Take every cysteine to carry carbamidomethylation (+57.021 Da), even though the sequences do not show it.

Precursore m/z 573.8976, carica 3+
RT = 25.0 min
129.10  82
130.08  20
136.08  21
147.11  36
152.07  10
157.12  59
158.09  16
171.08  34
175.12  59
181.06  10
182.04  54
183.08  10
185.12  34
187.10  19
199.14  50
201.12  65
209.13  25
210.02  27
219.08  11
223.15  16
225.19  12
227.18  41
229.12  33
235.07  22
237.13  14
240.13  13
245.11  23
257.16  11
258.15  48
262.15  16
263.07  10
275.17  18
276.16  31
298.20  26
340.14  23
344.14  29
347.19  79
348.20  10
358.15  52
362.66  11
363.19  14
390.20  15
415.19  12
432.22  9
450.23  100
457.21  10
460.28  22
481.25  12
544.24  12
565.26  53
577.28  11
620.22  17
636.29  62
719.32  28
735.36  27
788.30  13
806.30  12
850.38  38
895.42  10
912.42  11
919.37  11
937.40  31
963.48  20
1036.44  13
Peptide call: DM(+15.99)GYHVSMM(+15.99)ADSTSR, probability 60% / DM(+15.99)GYHVSM(+15.99)MADSTSR, probability 35%
Protein: V-type proton ATPase catalytic subunit A (Atp6v1a, P50516); Location: 339-353; Protein's organism: Mus musculus; Observed mass: 1718.671 Da
Fragment matches (best match): 136.08 [immonium Y], 158.09 [y1-NH3], 175.12 [y1], 262.15 [y2], 263.07 [b2], 358.15 [internal GYH], 363.19 [y3], 432.22 [y4-H2O], 450.23 [y4], 565.26 [y5], 620.22 [b5], 636.29 [y6], 788.30 [b7-H2O], 806.30 [b7], 937.40 [y9-CH4SO]

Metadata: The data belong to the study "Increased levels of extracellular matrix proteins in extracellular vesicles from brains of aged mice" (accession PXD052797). Sampled organism(s): Mus musculus. The digesting enzyme was trypsin. Mass spectrometer: Q Exactive HF.